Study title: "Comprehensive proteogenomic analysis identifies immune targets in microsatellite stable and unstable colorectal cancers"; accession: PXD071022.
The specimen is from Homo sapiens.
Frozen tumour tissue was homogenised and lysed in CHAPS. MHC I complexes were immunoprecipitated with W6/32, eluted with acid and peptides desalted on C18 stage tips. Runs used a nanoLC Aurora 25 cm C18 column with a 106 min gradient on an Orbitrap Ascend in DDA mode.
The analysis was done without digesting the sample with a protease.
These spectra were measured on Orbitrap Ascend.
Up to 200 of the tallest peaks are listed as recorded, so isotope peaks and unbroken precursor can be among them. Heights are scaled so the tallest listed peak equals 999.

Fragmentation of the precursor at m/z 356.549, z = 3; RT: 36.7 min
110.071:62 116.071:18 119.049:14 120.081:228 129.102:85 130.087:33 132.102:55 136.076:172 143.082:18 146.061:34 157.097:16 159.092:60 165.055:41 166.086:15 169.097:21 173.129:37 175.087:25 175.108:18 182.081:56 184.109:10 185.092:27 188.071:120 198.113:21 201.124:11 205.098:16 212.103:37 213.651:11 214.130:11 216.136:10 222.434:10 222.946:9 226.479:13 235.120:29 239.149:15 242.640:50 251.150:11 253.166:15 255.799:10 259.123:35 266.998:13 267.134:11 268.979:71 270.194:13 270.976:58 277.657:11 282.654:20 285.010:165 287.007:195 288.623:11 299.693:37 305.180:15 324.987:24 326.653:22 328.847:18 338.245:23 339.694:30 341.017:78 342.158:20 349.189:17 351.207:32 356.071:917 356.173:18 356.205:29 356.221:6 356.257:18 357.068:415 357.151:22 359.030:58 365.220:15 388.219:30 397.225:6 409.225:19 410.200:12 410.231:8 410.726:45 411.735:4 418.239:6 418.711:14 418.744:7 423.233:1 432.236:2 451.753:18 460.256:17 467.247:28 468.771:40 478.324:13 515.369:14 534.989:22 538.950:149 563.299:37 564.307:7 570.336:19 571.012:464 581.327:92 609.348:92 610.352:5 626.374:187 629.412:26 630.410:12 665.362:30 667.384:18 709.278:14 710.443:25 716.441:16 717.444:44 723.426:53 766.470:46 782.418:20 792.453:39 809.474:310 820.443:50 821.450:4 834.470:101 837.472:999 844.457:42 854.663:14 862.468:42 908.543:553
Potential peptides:
* IRRAEPNVL: 99%
Theoretical neutral mass: 1066.6247 Da; Share of listed intensity explained: 25%; Backbone bonds with an ion: 6 of 8; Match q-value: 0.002; Species: Homo sapiens
Fragment annotation:
mz,ion
132.10,y1
213.65,b3++
253.17,b2-NH3
270.19,b2
305.18,b5-NH3++
410.73,b7-NH3++
460.26,b8-NH3++
468.77,b8++
609.35,b5-NH3
610.35,b5-NH3 isotope
626.37,b5
723.43,b6
809.47,a7
820.44,b7-NH3
821.45,b7-NH3 isotope
837.47,b7